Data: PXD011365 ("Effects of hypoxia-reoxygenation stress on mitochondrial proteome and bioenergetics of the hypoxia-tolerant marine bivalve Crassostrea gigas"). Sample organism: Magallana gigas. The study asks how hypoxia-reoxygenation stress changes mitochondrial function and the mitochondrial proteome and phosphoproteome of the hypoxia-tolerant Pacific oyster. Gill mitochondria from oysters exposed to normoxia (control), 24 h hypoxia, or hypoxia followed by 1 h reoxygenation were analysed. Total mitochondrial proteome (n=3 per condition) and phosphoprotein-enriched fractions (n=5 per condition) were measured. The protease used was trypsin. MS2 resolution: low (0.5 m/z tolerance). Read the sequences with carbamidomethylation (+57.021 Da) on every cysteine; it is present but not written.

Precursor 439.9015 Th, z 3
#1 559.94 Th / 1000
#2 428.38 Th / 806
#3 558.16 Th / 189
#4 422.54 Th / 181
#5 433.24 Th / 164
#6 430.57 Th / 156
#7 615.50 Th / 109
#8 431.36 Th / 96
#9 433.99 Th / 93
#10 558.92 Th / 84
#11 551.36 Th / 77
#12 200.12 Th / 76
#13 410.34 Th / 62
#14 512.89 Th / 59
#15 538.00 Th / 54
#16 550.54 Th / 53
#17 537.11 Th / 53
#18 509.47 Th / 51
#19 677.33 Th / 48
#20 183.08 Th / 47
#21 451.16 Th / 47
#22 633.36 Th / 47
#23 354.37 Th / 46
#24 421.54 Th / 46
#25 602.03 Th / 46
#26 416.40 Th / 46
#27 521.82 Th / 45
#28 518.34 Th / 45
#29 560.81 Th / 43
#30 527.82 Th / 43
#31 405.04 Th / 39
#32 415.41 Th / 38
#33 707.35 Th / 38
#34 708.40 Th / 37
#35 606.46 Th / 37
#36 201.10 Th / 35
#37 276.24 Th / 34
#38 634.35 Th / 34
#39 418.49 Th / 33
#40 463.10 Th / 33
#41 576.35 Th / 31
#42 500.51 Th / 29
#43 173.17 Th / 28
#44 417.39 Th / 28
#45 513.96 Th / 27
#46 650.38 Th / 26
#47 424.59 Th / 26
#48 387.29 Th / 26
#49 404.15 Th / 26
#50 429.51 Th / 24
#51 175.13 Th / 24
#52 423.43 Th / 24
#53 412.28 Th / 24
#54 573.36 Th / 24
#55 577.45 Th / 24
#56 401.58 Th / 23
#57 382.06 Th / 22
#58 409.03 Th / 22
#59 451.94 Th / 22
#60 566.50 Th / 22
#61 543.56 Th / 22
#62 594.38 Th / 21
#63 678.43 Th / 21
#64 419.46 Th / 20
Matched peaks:
y(2)+ +EK 276.24
y(4)+ +LE 518.34
y(9)++ 559.94
b(2)+ +AQ 200.12
b(5)+ +TEK 558.16
p-H2O+++ 433.99
Peptide: AQTEKLELEEK - 0.99
Monoisotopic mass: 1316.6824 Da | Backbone bonds with an ion: 4 of 10 | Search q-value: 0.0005